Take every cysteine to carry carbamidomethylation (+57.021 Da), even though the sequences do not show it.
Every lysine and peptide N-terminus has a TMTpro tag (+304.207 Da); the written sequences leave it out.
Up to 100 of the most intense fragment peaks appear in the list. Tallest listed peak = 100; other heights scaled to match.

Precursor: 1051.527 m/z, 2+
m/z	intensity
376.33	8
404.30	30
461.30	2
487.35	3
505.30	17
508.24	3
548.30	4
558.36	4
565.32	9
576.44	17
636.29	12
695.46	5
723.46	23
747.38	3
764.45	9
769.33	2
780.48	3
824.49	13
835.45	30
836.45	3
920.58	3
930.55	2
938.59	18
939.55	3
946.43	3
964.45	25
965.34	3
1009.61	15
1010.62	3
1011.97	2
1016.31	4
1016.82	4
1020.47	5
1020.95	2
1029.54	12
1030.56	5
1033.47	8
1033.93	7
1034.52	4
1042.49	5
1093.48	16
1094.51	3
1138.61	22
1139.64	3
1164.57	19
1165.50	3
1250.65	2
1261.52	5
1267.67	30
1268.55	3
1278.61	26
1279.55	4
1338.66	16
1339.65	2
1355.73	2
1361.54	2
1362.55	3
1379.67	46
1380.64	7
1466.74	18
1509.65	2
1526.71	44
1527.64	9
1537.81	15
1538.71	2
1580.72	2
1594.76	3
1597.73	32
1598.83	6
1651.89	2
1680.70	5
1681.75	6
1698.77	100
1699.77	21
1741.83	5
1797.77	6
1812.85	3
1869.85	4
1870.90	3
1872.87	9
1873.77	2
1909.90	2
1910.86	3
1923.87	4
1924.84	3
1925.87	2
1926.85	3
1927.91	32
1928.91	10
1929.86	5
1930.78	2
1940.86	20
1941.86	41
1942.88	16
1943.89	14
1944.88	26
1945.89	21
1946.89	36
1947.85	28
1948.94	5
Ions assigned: 508.24: y4; 565.32: y5; 636.29: y6; 764.45: y7; 835.45: y8; 964.45: y9; 1093.48: y10; 1164.57: y11; 1278.61: y12; 1379.67: y13; 1526.71: y14; 1597.73: y15; 1698.77: y16; 404.30: b1; 505.30: b2; 576.44: b3; 723.46: b4; 824.49: b5; 938.59: b6; 1009.61: b7; 1138.61: b8; 1267.67: b9; 1338.66: b10; 1466.74: b11; 1537.81: b12; 1594.76: b13; 1741.83: b14; 1812.85: b15; 1927.91: b16; 747.38: y7-NH3; 946.43: y9-H2O; 1261.52: y12-NH3; 1361.54: y13-H2O; 1362.55: y13-NH3; 1509.65: y14-NH3; 1580.72: y15-NH3; 1680.70: y16-H2O; 1681.75: y16-NH3; 487.35: b2-H2O; 558.36: b3-H2O; 920.58: b6-H2O; 1250.65: b9-NH3; 1909.90: b16-H2O; 376.33: a1; 695.46: a4; 1042.49: precursor-H2O++; 836.45: y8 isotope; 939.55: b6 isotope; 965.34: y9 isotope; 1010.62: b7 isotope; 1094.51: y10 isotope; 1139.64: b8 isotope; 1165.50: y11 isotope; 1268.55: b9 isotope; 1279.55: y12 isotope; 1339.65: b10 isotope; 1380.64: y13 isotope; 1527.64: y14 isotope; 1538.71: b12 isotope; 1598.83: y15 isotope; 1699.77: y16 isotope; 1928.91: b16 isotope
Peptide: VTAFTNAEEAQAGFADR (prob. 0.99)
Molecular formula: C85[13C]7H141N23[15N]2O31; Backbone bonds with an ion: 16 of 16; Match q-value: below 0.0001; Protein match: ThiJ/PfpI family protein (KY5_0470, A0A291Q1V6); Measured neutral mass: 2101.039 Da; Stretches of unproven order: none

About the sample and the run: The sample material stems from Streptomyces formicae. The sample: material: whole-cell biomass; medium: SFM agar; time: 5 days growth. Protein digestion was performed with trypsin. Instrument and fragmentation method: Orbitrap Eclipse, CID. Low-resolution MS/MS; allow 0.5 m/z on fragment masses.